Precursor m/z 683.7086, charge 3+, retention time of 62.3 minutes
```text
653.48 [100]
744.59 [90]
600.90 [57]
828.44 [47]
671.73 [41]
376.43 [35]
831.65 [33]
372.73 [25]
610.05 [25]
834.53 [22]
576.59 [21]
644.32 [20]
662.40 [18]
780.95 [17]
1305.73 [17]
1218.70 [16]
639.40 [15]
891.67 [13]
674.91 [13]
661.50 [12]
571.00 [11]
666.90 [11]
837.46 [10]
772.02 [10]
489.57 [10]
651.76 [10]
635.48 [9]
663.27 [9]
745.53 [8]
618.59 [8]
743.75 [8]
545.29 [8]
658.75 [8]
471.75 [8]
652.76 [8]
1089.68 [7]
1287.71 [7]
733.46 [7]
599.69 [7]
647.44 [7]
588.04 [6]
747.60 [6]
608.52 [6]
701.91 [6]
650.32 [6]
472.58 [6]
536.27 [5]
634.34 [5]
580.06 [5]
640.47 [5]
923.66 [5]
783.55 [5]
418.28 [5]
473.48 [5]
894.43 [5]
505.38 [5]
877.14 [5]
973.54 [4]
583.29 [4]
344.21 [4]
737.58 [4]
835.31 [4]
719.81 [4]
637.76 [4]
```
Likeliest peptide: [+229.1629]-STSIDTGPTESPASLK[+229.1629]
Estimated confidence: 99%
Not ruled out: n/a
PTMs: a TMT 6/10/11-plex tag on the N-terminus and a TMT 6/10/11-plex tag on K16
Chemical formula: C82[13C]8H151N19[15N]2O32
Mass error: -0.2 ppm
Cleavages seen: 13 of 15
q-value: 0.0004
Protein's organism: Mus musculus
Measured neutral mass: 2048.104 Da
Order not shown by the fragments: S1-T2, P8-T9
Fragment matches: y1 376.43, b2 418.28, y2 489.57, b3 505.38, b9^2 545.29, y9-H2O^2 571.00, y3 576.59, y9^2 580.06, b10-H2O^2 600.90, y10^2 608.52, b10^2 610.05, b4 618.59, y4 647.44, b11^2 653.48, b12^2 701.91, b5 733.46, b13^2 737.58, y5 744.59, y5+i 745.53, b14-H2O^2 772.02, b14^2 780.95, b15-H2O^2 828.44, y6 831.65, b6 834.53, b15^2 837.46, b7 891.67, b9 1089.68, b10 1218.70, b11-H2O 1287.71, b11 1305.73

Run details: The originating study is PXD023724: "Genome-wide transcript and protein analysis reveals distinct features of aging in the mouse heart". Sample from Mus musculus. Sample details: strain: Diversity Outbred; material: heart; mixed in run: 10 mice of ages 6, 12 and 18 months, both sexes. Enzymatic digestion was performed using trypsin. The spectra come from Orbitrap Fusion, and fragmentation was by CID. The fragment scans are low resolution (about ±0.5 m/z).